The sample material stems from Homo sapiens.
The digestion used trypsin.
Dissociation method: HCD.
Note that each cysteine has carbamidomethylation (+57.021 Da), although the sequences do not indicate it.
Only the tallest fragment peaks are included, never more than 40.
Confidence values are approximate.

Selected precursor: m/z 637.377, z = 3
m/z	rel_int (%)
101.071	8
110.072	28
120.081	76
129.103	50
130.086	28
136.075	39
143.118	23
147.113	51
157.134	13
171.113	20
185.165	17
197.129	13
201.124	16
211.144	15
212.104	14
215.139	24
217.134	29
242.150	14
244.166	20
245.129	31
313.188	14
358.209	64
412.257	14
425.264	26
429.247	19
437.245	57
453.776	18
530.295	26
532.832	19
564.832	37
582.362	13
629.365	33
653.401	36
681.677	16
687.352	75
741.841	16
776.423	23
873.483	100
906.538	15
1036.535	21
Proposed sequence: [Acetyl]-VAAKVAALTGLPFVTAPNK
ID confidence: 0.95
Mods: acetylation on the N-terminus; Calculated mass: 1909.1037 Da; Protein's organism: Homo sapiens
Ions assigned: F immonium 120.081; y1-18 129.103; y1-17 130.086; internal VA-28 143.118; y1 147.113; internal VA 171.113; internal LT-18 197.129; internal VT 201.124; internal LP 211.144; internal PN 212.104; internal LT 215.139; internal PF-28 217.134; internal VAA 242.150; internal PF 245.129; y3 358.209; b4 412.257; b9-18^2 425.264; y4 429.247; y8^2 437.245; b10-18^2 453.776; y5 530.295; b6 582.362; y6 629.365; b7 653.401; y7 776.423; y8 873.483; b10-18 906.538